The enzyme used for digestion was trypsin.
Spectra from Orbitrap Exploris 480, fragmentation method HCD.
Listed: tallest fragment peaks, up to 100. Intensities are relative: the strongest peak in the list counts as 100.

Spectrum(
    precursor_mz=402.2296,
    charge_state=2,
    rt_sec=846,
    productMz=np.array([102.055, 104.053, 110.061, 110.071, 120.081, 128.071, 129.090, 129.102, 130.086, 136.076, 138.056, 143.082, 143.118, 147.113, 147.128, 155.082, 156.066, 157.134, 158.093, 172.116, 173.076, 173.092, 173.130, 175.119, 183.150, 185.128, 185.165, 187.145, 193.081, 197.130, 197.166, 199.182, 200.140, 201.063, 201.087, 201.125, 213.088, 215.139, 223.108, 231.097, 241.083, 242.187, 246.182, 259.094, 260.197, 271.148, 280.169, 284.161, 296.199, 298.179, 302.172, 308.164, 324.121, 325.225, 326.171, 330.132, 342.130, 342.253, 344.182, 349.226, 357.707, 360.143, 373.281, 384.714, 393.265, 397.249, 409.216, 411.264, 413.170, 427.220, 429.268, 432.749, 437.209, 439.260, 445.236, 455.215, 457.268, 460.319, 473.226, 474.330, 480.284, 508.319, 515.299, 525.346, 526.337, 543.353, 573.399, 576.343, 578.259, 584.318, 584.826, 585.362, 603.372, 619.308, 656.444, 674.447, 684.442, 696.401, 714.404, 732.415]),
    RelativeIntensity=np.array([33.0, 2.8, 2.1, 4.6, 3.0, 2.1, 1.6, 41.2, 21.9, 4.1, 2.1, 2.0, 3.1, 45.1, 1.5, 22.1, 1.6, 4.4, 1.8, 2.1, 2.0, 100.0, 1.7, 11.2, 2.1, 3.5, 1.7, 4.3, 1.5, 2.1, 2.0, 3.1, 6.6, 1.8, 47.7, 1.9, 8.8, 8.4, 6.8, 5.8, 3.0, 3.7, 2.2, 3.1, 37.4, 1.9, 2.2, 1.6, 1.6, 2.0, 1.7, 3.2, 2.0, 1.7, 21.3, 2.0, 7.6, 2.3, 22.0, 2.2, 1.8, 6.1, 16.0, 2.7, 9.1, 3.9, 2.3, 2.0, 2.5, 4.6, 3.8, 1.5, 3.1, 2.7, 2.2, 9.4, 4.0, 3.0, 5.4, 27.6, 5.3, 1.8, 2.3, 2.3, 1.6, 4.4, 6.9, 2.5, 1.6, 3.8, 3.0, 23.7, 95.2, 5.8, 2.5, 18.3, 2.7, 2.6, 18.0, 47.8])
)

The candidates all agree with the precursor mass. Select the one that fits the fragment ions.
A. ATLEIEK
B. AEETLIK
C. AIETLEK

The answer is B, AEETLIK.

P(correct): 0.99
Ions assigned: 102.055 imm E | 129.102 y1-H2O | 130.086 y1-NH3 | 147.113 y1 | 173.092 a2 | 187.145 internal TL-CO | 197.130 internal TL-H2O | 201.087 b2 | 213.088 internal ET-H2O | 215.139 internal TL | 231.097 internal ET | 241.083 internal EE-H2O | 242.187 y2-H2O | 259.094 internal EE | 260.197 y2 | 326.171 internal ETL-H2O | 330.132 b3 | 342.130 internal EET-H2O | 344.182 internal ETL | 357.707 y6-H2O++ | 360.143 internal EET | 373.281 y3 | 413.170 b4-H2O | 457.268 internal ETLI | 473.226 internal EETL | 474.330 y4 | 585.362 y5-H2O | 603.372 y5 | 714.404 y6-H2O | 732.415 y6